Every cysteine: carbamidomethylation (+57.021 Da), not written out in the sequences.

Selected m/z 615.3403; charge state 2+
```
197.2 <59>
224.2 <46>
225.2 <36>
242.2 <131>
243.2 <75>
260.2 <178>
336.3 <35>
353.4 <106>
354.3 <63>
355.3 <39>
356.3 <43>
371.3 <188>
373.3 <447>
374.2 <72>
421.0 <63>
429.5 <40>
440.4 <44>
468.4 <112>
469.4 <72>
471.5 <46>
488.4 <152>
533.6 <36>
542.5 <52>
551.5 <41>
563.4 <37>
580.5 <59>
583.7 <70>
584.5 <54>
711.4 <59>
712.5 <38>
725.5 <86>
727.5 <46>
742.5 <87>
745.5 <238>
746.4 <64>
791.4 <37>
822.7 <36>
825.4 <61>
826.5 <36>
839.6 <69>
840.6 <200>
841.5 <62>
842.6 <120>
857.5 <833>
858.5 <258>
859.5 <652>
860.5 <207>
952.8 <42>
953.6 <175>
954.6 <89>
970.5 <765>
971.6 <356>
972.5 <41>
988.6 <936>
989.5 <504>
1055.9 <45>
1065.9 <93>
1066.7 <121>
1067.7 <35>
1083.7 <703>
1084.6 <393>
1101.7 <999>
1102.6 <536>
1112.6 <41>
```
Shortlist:
* KLENEQDLLK | 99%
Modifications: none
Chemical formula: C53H92N14O19
Precursor error: -0.2 ppm
Explained intensity: 80%
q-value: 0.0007
Protein: Protein GrpE (grpE, Q602D9)
Protein positions: 124-133
Observed mass: 1228.666 Da
Order taken from the database: E5-Q6
Annotation: b_2-H2O = 224.2 | b_2 = 242.2 | y_2 = 260.2 | b_3-H2O = 353.4 | y_3-NH3 = 356.3 | b_3 = 371.3 | y_3 = 373.3 | y_3 13C = 374.2 | b_4-NH3 = 468.4 | y_4 = 488.4 | y_9^2 = 551.5 | y_6-H2O = 727.5 | b_6 = 742.5 | y_6 = 745.5 | y_6 13C = 746.4 | y_7-NH3 = 842.6 | b_7 = 857.5 | b_7 13C = 858.5 | y_7 = 859.5 | y_7 13C = 860.5 | b_8 = 970.5 | b_8 13C = 971.6 | y_8 = 988.6 | y_8 13C = 989.5 | b_9 = 1083.7 | b_9 13C = 1084.6 | y_9 = 1101.7 | y_9 13C = 1102.6

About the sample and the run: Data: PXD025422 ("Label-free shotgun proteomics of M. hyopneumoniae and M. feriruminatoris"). Species in the dataset: Mesomycoplasma hyopneumoniae 232 and Mycoplasma feriruminatoris. The protease used was trypsin. Fragment spectra were generated by CID and measured on LTQ Orbitrap Velos. Low-resolution MS/MS; allow 0.5 m/z on fragment masses.